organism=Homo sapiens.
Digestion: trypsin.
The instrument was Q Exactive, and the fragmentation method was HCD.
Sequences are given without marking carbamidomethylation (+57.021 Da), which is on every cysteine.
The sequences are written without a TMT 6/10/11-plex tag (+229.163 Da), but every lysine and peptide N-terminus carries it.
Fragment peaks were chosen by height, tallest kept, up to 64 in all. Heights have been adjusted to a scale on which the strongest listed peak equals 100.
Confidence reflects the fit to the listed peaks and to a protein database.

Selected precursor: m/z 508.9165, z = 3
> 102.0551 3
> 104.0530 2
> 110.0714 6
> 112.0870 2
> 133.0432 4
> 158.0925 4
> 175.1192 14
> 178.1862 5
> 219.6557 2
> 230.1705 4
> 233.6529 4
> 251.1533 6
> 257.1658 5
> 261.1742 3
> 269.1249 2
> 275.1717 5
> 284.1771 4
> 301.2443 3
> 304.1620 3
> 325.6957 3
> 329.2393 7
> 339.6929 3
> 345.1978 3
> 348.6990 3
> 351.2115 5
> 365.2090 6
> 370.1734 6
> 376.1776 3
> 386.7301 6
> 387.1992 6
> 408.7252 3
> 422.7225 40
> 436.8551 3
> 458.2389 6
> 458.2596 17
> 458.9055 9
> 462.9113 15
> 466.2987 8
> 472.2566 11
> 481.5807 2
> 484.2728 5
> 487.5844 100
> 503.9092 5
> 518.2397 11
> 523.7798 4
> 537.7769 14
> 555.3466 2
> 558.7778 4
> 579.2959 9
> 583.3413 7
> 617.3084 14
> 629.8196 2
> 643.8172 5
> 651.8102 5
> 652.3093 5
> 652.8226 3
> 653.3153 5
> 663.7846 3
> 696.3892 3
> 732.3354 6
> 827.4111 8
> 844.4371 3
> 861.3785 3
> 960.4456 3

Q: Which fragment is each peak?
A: 175.12 (y1+ +R), 304.16 (y2+ +E), 345.20 (b1+ +D), 251.15 (b2++ +R), 365.21 (b4++ +VE), 844.44 (b5+ +D), 422.72 (b5++), 472.26 (b6++ +V), 537.78 (b7++ +M), 158.09 (y1-NH3+), 387.20 (y3-CH4SO+), 518.24 (y4-CH4SO+), 617.31 (y5-CH4SO+), 732.34 (y6-CH4SO+), 861.38 (y7-CH4SO+), 960.45 (y8-CH4SO+), 484.27 (b2-NH3+), 583.34 (b3-NH3+), 827.41 (b5-NH3+), 487.58 (prec-CH4SO+++), 102.06 (imm E), 104.05 (imm M), 112.09 (imm R-NH3), 230.17 (intact tag)

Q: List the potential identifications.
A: DRVEDVMM(ox)ER
Match confidence: good, 90%
Next best: DRVEDVM(ox)MER (speculative, 10%)

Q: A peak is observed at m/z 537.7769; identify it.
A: m/z 537.7769 is due to b7++, that is, the first 7 residues (DRVEDVM), charge 2+.

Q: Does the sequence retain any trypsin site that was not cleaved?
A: Missed cleavage count: 1; located after R2.